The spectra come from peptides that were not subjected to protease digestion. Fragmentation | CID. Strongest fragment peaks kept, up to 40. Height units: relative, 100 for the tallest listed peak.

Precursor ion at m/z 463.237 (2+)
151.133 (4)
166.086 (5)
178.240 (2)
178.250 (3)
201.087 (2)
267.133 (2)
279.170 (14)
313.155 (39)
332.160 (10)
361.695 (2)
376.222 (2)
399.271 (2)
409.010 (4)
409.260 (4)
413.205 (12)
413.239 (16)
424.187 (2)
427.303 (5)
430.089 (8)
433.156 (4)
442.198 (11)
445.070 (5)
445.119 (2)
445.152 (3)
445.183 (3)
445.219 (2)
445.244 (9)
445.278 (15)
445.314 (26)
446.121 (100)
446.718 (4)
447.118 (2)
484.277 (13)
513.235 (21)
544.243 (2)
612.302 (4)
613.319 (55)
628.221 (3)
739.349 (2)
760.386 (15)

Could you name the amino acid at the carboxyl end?
That is phenylalanine (F).

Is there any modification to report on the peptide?
Negative.

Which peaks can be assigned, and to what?
166.09  y1 +F
313.16  y2 +F
442.20  y3 +E
513.24  y4 +A
612.30  y5 +V
201.09  b2 +AE
413.24  b4 +IV
484.28  b5 +A
613.32  b6 +E
760.39  b7 +F
424.19  y3-H2O

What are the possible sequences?
AEIVAEFF [99%]